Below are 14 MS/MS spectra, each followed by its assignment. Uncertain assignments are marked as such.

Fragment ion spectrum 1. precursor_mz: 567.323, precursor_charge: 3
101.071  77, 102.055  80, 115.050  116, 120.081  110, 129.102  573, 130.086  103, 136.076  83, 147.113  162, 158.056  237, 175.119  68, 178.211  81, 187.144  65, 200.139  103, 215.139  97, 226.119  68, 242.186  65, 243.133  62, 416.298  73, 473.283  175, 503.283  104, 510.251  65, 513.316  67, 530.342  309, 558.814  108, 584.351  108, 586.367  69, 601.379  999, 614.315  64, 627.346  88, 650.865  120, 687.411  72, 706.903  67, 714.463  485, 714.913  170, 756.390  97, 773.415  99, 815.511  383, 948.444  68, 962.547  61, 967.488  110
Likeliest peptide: none found

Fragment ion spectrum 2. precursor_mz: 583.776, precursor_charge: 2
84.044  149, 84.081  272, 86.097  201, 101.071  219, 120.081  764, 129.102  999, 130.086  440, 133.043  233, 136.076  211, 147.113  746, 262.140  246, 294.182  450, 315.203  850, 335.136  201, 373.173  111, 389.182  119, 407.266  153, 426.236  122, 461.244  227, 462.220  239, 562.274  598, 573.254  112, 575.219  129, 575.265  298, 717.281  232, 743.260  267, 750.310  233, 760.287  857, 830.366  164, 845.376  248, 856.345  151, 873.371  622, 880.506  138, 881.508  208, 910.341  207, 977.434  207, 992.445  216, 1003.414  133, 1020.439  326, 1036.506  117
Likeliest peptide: unidentified

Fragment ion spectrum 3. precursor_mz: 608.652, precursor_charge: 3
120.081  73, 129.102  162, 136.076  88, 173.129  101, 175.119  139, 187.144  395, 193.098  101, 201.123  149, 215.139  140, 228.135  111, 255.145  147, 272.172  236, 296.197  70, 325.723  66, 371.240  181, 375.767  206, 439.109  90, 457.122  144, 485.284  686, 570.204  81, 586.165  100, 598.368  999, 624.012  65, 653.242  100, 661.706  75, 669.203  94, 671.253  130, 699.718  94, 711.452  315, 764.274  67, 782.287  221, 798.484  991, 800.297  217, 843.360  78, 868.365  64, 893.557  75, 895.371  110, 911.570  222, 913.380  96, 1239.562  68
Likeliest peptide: no confident match

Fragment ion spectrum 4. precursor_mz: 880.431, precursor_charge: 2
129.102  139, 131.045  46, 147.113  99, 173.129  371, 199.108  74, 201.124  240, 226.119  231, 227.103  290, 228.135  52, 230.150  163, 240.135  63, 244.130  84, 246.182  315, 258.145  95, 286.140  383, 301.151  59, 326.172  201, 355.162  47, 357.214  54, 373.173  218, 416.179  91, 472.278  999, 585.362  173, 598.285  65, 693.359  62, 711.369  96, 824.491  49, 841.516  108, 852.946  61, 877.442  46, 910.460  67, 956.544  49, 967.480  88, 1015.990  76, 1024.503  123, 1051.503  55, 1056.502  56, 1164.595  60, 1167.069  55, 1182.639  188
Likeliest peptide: unidentified

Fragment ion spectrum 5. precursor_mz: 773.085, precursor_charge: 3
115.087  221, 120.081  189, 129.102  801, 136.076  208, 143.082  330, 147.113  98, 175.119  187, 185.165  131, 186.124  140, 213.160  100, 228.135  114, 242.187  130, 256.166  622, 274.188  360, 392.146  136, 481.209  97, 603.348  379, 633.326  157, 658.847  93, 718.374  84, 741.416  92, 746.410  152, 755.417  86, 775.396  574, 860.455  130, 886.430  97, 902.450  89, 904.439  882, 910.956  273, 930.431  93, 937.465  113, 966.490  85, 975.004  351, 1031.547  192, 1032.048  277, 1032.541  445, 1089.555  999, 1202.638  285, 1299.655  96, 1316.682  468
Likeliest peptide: (+42.01)-VILKEDFINLGKEGDTVEVR at M+1 (prob. 99%)
Marked peaks:
120.081 F immonium
175.119 y1
186.124 int GK
228.135 int IN
242.187 int LK
274.188 y2
392.146 int EDF
603.348 y5
658.847 y12^2+
718.374 y6
775.396 y7
886.430 y8-H2O
902.450 y16-NH3^2+
904.439 y8
910.956 y16^2+
966.490 y17-NH3^2+
975.004 y17^2+
1031.547 y18^2+
1032.048 y18^2+ isotope
1032.541 y9
1089.555 y10
1202.638 y11
1299.655 y12-NH3
1316.682 y12

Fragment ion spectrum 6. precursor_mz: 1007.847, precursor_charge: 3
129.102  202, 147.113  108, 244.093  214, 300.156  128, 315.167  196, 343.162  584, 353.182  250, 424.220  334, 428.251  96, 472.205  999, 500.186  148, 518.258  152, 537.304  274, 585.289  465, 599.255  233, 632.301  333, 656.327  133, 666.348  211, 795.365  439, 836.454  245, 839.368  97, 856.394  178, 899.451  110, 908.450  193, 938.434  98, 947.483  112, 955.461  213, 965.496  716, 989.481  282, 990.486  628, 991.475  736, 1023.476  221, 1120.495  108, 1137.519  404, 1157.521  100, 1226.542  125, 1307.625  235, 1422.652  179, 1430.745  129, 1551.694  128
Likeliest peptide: no peptide assigned

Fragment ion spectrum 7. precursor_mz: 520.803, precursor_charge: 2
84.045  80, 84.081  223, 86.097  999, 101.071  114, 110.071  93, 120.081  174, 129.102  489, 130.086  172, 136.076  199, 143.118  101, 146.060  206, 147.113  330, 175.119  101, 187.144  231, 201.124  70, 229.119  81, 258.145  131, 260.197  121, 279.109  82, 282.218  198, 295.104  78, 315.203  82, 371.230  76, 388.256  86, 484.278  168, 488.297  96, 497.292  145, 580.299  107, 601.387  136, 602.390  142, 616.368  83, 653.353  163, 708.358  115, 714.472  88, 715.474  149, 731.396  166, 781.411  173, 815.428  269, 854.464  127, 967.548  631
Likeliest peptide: (-18.01)-EDVLIQTIK (prob. 90%) or (-18.01)-EDVLITQIK (prob. 5%)
The peaks leave doubt about the order of one residue pair.
Marked peaks (top candidate):
84.045 a1
84.081 K-NH3 immonium
86.097 L/I immonium
101.071 Q immonium
129.102 y1-H2O
130.086 y1-NH3
147.113 y1
260.197 y2
602.390 y5
715.474 y6
781.411 b7

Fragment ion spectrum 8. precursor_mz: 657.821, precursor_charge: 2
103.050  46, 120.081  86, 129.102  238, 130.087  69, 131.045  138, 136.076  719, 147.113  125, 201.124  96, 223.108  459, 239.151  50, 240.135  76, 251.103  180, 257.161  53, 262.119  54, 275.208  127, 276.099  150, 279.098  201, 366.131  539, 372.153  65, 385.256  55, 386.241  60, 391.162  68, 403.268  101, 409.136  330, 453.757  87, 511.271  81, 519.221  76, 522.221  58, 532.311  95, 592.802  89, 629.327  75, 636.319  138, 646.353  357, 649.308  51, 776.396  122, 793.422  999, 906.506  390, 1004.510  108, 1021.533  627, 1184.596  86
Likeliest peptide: (+42.01)-SYDIFNEQKK at M+1 (prob. 90%)
Marked peaks:
120.081 F immonium
129.102 y1-H2O
130.087 y1-NH3
136.076 Y immonium
147.113 y1
251.103 int YD-CO
257.161 int QK
262.119 int FN
275.208 y2
279.098 int YD
372.153 int NEQ
385.256 y3-H2O
386.241 y3-NH3
391.162 int FNE
403.268 y3
453.757 y7^2+
511.271 y8^2+
519.221 int FNEQ
532.311 y4
592.802 y9^2+
629.327 y5-NH3
646.353 y5
776.396 y6-NH3
793.422 y6
906.506 y7
1004.510 y8-NH3
1021.533 y8
1184.596 y9

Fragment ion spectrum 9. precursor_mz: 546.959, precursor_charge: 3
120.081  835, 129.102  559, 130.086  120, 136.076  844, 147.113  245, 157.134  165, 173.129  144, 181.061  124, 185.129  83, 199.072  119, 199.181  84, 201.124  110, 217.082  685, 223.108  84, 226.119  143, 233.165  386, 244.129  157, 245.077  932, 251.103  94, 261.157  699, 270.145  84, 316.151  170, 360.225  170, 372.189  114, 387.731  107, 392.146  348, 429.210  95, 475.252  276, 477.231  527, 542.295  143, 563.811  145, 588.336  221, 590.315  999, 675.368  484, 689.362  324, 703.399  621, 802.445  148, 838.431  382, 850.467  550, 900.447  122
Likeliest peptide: no peptide assigned

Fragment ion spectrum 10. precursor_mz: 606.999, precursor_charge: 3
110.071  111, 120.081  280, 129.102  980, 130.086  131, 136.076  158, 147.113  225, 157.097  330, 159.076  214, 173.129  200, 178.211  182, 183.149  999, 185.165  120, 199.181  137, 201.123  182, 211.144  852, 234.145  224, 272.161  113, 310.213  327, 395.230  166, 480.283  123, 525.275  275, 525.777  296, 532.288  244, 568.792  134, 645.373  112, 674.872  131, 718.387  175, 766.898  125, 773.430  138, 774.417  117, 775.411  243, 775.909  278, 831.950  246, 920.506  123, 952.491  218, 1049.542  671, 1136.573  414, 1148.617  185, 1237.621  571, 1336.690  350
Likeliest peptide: (+42.01)-IINSTVDIKDSLKDSK at M+1 (prob. 98%)
Marked peaks:
129.102 y1-H2O
130.086 y1-NH3
147.113 y1
234.145 y2
674.872 y12^2+
718.387 y13^2+
766.898 y14-NH3^2+
775.411 y14^2+
775.909 y14^2+ isotope
831.950 y15^2+
920.506 y8
1148.617 y10

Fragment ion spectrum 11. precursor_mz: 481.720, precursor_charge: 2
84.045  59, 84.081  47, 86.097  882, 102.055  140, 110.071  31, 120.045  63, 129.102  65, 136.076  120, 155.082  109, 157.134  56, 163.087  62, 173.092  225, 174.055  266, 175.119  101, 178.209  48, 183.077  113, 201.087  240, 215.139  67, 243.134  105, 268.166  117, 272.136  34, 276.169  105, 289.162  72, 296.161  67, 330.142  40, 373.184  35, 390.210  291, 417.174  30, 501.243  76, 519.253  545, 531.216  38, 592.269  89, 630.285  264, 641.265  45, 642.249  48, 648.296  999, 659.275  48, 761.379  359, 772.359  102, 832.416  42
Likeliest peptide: (-18.01)-EAM(+15.99)LETNR at M+1 (prob. 90%)
Marked peaks:
84.045 a1
86.097 L/I immonium
102.055 E immonium
155.082 a2
175.119 y1
183.077 b2
215.139 int LE-CO
243.134 int LE
272.136 y2-NH3
289.162 y2
373.184 y3-NH3
390.210 y3
501.243 y4-H2O
519.253 y4

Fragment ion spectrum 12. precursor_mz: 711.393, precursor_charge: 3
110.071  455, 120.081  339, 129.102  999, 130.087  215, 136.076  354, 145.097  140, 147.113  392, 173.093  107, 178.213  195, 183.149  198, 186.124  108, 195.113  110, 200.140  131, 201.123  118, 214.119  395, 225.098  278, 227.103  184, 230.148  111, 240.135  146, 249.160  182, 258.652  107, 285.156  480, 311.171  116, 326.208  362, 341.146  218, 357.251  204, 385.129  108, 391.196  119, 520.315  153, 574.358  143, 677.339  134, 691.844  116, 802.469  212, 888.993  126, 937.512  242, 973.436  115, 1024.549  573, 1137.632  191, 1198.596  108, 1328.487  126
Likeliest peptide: no confident match

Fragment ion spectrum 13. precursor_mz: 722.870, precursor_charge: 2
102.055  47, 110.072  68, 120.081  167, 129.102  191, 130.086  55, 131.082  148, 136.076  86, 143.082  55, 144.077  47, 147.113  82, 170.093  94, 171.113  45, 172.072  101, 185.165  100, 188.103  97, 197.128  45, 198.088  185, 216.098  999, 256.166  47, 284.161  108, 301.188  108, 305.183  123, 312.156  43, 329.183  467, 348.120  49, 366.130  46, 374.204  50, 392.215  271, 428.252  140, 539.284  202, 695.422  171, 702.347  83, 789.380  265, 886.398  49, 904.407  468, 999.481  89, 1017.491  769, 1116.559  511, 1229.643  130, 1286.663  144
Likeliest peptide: none found

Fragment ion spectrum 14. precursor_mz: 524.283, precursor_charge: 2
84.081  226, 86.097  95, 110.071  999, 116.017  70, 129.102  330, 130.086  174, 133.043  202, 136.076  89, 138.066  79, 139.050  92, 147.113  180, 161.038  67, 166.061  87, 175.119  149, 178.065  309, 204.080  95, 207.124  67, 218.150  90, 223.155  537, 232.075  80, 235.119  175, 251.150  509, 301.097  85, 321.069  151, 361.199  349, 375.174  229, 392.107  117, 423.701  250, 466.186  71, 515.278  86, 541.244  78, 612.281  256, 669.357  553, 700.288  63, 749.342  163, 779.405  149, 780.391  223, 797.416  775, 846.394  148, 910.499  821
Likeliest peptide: no peptide assigned

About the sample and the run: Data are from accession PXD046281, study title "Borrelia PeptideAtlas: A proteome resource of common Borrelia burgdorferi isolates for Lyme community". organism=Borreliella burgdorferi. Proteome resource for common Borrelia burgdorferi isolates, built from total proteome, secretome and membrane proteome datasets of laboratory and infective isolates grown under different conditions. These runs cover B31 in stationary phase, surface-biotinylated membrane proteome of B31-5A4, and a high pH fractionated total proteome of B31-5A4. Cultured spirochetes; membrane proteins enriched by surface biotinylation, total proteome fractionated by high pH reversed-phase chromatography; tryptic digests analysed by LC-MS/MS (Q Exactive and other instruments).